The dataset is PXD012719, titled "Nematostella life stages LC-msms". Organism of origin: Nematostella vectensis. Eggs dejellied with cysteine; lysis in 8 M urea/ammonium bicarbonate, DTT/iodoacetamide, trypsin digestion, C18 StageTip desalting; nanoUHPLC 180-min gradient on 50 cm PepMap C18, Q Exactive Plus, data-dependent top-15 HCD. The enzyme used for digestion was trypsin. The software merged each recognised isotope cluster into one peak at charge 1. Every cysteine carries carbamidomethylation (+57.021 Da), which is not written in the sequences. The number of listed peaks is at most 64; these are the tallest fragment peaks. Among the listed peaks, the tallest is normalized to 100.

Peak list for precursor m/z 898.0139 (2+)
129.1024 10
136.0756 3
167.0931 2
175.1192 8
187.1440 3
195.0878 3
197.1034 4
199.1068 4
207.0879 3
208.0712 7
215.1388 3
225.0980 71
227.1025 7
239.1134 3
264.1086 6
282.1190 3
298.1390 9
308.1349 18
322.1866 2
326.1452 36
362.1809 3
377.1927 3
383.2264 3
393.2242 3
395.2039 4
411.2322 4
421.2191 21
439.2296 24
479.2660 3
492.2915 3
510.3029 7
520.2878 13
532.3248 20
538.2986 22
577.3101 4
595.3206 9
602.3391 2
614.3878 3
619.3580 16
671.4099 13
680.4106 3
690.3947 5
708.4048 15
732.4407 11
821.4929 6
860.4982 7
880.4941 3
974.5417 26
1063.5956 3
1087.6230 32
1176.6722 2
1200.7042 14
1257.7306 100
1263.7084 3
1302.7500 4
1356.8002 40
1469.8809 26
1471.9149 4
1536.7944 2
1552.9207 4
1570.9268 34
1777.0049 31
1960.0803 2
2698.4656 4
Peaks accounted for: 1257.73 (y11); 225.10 (b2); 1356.80 (y12); 326.15 (b3); 1570.93 (y14); 1087.62 (y9); 974.54 (y8); 1469.88 (y13); 439.23 (b4); 538.30 (b5); 421.22 (b4-H2O); 532.32 (y4); 308.13 (b3-H2O); 619.36 (y5); 708.40 (b7); 1200.70 (y10); 520.29 (b5-H2O); 732.44 (y6); 595.32 (b6); 175.12 (y1); 860.50 (y7); 510.30 (a5); 821.49 (b8); 690.39 (b7-H2O); 1552.92 (y14-H2O); 411.23 (a4); 197.10 (a2); 577.31 (b6-H2O); 207.09 (b2-H2O); 680.41 (a7); 1063.60 (b10); 1263.71 (b12); 215.14 (int TL); 187.14 (int TL-CO); 239.11 (int HT); 479.27 (y8-NH3++); 322.19 (y2); 1176.67 (b11)
ID: SHTLVGLLNQLSPLFR
Confidence: 99%
Error: -1.1 ppm | Explained intensity: 82% | Bond coverage: 13 of 15 | Source protein: Clu domain-containing protein (NEMVEDRAFT_v1g60050, A7RFD0) | Organism: Nematostella vectensis | Measured neutral mass: 1794.013 Da